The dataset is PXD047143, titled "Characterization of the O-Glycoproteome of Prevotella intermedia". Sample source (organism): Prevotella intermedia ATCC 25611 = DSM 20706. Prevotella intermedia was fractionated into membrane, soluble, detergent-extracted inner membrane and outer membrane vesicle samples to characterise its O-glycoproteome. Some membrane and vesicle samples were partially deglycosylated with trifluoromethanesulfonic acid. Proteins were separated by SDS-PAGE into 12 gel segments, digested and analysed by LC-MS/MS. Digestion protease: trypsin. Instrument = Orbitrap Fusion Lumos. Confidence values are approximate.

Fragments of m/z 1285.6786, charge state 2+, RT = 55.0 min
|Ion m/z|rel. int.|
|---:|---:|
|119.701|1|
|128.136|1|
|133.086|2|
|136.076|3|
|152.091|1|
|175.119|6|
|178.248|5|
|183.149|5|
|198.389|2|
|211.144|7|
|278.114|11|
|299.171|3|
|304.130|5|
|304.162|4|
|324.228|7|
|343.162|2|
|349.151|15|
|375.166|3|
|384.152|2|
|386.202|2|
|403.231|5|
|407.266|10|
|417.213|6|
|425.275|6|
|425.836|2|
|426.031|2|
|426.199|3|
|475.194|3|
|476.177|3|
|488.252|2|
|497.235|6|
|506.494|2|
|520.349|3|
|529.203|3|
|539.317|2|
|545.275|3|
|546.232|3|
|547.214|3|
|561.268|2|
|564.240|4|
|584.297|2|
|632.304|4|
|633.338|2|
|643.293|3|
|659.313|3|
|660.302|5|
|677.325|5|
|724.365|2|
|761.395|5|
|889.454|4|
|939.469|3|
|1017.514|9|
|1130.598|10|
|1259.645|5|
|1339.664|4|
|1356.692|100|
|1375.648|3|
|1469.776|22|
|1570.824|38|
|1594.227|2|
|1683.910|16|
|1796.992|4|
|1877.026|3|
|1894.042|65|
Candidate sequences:
#1 YNALSGAPLP(ox)TLPEIQQQMVVER (confidence 45%)
#2 YNALSGAP(ox)LPTLPEIQQQMVVER (confidence 45%)
Precursor neutral mass: 2569.343 Da
Matched peaks, taking the likeliest candidate:
Y immonium: 136.076
y1+: 175.119
int. PL-CO: 183.149
int. PL: 211.144
b2+: 278.114
int. NAL: 299.171
y2+: 304.162
b3+: 349.151
y3-NH3+: 386.202
y3+: 403.231
y5+: 633.338
b7-H2O+: 659.313
b7-NH3+: 660.302
b7+: 677.325
int. PEIQQQ: 724.365
y6+: 761.395
y7+: 889.454
y8+: 1017.514
y9+: 1130.598
y10+: 1259.645
y11-NH3+: 1339.664
y11+: 1356.692
y12+: 1469.776
y13+: 1570.824